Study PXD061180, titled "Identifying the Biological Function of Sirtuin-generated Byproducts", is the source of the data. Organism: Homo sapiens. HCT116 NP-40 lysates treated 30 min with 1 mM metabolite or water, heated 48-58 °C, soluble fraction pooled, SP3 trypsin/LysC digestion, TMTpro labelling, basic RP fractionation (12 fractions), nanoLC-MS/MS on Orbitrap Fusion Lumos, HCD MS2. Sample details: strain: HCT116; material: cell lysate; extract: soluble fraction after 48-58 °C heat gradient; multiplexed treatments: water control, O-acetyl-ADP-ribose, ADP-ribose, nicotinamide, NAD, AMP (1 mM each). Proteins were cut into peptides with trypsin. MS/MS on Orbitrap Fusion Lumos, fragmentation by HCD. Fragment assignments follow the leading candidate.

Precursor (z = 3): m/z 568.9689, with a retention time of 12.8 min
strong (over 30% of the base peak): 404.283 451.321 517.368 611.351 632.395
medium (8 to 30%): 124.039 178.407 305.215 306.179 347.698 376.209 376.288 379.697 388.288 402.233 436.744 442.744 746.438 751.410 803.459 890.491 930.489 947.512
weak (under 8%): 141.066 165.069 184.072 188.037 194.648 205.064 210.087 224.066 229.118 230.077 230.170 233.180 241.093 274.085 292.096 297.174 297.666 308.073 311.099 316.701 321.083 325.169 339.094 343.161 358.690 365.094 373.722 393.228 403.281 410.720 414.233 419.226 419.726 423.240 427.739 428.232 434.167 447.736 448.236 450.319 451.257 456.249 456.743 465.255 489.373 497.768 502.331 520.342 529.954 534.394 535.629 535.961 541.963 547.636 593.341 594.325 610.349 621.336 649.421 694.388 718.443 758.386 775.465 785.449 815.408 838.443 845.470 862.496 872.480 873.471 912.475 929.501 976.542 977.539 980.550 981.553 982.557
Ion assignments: 451.321 y1 +K(tmtpro), 611.351 y2 +C(cam), 306.179 y2(2+), 758.386 y3 +M(ox), 379.697 y3(2+), 815.408 y4 +G, 404.283 b1 +(tmtpro)-V, 517.368 b2 +I, 632.395 b3 +D, 746.438 b4 +N, 803.459 b5 +G, 890.491 b6 +S, 947.512 b7 +G, 593.341 y2-H2O, 594.325 y2-NH3, 297.666 y2-NH3(2+), 694.388 y3-CH4SO, 347.698 y3-CH4SO(2+), 751.410 y4-CH4SO, 838.443 y5-CH4SO, 785.449 b5-H2O, 872.480 b6-H2O, 873.471 b6-NH3, 929.501 b7-H2O, 930.489 b7-NH3, 376.288 a1, 489.373 a2, 718.443 a4, 775.465 a5, 862.496 a6, 547.636 parent-CH4SO(3+), 205.064 GM(ox) internal, 229.118 ID internal, 230.077 DN internal, 274.085 SGM(ox)-H2O internal, 292.096 SGM(ox) internal, 308.073 M(ox)C(cam) internal, 343.161 IDN internal, 365.094 GM(ox)C(cam) internal, 305.215 tag ion
Sequence: (tmtpro)-VIDNGSGM(ox)C(cam)K(tmtpro) (prob. 99%)
PTMs: a TMTpro tag on the N-terminus, oxidation on M8, carbamidomethylation on C9 and a TMTpro tag on K10 | Monoisotopic mass: 1703.8832 Da | Mass error: +1.0 ppm | Stretches of unproven order: none